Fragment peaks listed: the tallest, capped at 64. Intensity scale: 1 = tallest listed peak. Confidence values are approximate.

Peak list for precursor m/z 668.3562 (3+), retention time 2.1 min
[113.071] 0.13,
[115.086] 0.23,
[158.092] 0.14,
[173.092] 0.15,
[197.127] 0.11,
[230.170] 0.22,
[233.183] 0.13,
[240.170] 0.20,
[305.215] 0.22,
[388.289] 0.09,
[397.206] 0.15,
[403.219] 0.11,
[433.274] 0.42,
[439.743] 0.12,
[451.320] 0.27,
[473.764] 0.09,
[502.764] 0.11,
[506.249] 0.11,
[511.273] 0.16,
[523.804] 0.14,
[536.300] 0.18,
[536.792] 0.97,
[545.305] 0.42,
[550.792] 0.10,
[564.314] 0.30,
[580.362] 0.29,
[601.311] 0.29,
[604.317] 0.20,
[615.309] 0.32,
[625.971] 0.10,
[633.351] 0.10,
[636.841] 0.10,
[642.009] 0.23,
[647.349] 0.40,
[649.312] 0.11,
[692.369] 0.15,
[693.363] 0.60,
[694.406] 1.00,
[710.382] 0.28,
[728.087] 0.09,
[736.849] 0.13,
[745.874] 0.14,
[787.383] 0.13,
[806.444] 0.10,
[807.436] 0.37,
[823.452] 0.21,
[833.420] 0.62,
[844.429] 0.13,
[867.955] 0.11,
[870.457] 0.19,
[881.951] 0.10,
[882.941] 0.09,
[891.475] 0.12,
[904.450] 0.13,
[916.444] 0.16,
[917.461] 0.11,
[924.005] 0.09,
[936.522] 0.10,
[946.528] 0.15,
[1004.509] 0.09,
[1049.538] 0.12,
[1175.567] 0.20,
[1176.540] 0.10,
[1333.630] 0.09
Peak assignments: 694.406 y3; 693.363 b3; 433.274 b1; 647.349 y8-NH3++; 564.314 b2; 580.362 y2; 451.320 y1; 305.215 whole tag; 823.452 y4; 403.219 y4-H2O++
Matches:
1) (tmtpro)-QMERAM(ox)LENEK(tmtpro), very strong, 99%
Mods: a TMTpro tag on the N-terminus, oxidation on M6 and a TMTpro tag on K11
Elemental formula: C71[13C]14H145N19[15N]4O27S2
Calculated monoisotopic mass: 2002.0473 Da
Intensity explained: 29%
Bond coverage: 7 of 10
Source protein: Moesin (MSN, P26038)
Location: 317-327
Organism: Homo sapiens
Precursor neutral mass: 2002.047 Da
Residues whose order the peaks leave open: R4-L7

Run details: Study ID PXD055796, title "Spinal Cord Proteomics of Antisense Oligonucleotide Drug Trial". The material is from Homo sapiens. Experimental condition: run type: fraction series; material: spinal cord tissue; extract: high-pH reversed-phase peptide fraction; fraction: 62. Peptides were generated by digestion with trypsin. Peptides were fragmented with HCD and the spectra were recorded on Orbitrap Astral.